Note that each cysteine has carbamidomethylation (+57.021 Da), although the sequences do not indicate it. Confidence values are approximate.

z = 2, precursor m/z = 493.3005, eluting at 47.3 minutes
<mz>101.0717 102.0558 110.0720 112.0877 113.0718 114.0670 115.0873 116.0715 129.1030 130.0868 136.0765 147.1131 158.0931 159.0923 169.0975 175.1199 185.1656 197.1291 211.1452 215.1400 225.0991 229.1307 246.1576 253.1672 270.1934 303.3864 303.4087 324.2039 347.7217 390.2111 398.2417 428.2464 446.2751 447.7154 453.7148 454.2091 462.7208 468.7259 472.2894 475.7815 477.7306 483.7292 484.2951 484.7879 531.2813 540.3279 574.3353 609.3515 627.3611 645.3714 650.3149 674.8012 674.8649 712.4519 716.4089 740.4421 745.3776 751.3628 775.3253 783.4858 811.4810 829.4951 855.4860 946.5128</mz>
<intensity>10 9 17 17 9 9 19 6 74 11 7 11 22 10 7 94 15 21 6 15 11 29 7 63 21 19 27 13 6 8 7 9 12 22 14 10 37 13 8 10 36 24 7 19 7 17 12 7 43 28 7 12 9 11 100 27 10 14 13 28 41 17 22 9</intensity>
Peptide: LRAAQSIAR
Confidence in the match: confident, 99%
PTMs: none
Molecular formula: C41H76N16O12
Intensity explained: 53%
Source protein: Prohibitin (Phb2, A8DYI6)
Fragment assignments: 175.1199 = y1, 246.1576 = y2, 446.2751 = y4, 574.3353 = y5, 645.3714 = y6, 716.4089 = y7, 270.1934 = b2, 540.3279 = b5, 627.3611 = b6, 740.4421 = b7, 811.4810 = b8, 158.0931 = y1-NH3, 229.1307 = y2-NH3, 855.4860 = y8-NH3, 428.2464 = y8-NH3^2+, 253.1672 = b2-NH3, 324.2039 = b3-NH3, 609.3515 = b6-H2O, 712.4519 = a7, 783.4858 = a8, 484.2951 = p-H2O^2+, 484.7879 = p-NH3^2+, 101.0717 = immonium Q, 112.0877 = immonium R-NH3

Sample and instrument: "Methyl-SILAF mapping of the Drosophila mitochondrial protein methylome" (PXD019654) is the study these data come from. Species: Drosophila melanogaster. Protein cleavage by trypsin. The method of fragmentation was HCD.